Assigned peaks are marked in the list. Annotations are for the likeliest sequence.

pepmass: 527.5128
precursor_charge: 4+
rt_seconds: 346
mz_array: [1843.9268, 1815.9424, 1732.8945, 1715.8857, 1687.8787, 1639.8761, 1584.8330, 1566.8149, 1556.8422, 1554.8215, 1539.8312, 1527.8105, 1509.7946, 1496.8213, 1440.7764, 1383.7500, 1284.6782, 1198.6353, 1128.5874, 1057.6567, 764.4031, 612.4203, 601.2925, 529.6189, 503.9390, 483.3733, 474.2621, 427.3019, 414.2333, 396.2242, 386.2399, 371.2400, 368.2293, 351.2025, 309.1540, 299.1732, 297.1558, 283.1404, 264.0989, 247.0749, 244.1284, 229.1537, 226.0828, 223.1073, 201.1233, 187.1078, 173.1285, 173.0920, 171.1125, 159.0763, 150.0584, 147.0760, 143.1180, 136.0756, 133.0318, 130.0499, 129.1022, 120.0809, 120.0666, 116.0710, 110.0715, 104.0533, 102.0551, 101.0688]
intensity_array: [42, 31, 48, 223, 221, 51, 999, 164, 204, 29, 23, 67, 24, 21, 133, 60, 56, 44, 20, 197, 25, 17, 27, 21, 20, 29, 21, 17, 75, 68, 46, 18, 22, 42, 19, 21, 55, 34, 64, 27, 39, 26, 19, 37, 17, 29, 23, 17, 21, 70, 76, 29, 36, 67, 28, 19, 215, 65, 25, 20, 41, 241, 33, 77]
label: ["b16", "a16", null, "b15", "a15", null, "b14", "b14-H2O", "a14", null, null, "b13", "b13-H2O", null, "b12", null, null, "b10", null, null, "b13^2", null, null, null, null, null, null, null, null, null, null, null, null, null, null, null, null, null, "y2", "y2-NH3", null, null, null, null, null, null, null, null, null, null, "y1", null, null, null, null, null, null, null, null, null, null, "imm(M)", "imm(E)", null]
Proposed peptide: RKLLEGEESRLESGMQNM [very likely, 90%]
Modified residues: none | Elemental formula: C85H147N27O31S2 | Calculated mass: 2106.0198 Da | Error: +1.1 ppm | Bond coverage: 7 of 17 | Protein's organism: Mus musculus | Observed mass: 2106.022 Da

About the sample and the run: Taxon: Mus musculus. Was there a digestion step? No, the peptides were measured without protease treatment. These spectra were measured on Q Exactive.